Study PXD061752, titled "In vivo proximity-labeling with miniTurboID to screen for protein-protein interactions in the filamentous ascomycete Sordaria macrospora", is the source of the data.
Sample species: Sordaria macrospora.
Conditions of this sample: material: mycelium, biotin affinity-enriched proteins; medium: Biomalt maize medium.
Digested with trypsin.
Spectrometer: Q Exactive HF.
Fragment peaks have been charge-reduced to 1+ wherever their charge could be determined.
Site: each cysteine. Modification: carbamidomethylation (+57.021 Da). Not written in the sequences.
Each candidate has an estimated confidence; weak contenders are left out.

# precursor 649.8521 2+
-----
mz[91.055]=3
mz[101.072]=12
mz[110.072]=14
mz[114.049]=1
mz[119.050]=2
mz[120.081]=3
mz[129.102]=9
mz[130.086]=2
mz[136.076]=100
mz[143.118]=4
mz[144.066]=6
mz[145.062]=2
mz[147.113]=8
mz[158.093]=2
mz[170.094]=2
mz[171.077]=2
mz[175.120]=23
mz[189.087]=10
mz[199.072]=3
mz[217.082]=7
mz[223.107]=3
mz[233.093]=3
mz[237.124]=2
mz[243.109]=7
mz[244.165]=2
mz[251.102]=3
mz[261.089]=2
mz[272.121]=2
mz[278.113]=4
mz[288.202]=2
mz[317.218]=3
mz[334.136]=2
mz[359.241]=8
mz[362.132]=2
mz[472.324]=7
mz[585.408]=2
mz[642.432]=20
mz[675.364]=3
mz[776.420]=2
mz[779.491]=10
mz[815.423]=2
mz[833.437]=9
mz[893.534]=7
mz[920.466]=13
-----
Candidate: YNQNHGIIALR
Confidence: 99%
Formula: C57H91N19O16
Monoisotopic mass: 1297.6891 Da
Matched intensity: 66%
Bonds covered: 9 of 10
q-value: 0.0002
Precursor neutral mass: 1297.690 Da
Ions assigned: 101.07 -> imm(Q); 110.07 -> imm(H); 136.08 -> imm(Y); 158.09 -> y1-NH3; 175.12 -> y1; 243.11 -> internal-NQ; 261.09 -> b2-NH3; 278.11 -> b2; 288.20 -> y2; 359.24 -> y3; 472.32 -> y4; 585.41 -> y5; 642.43 -> y6; 779.49 -> y7; 893.53 -> y8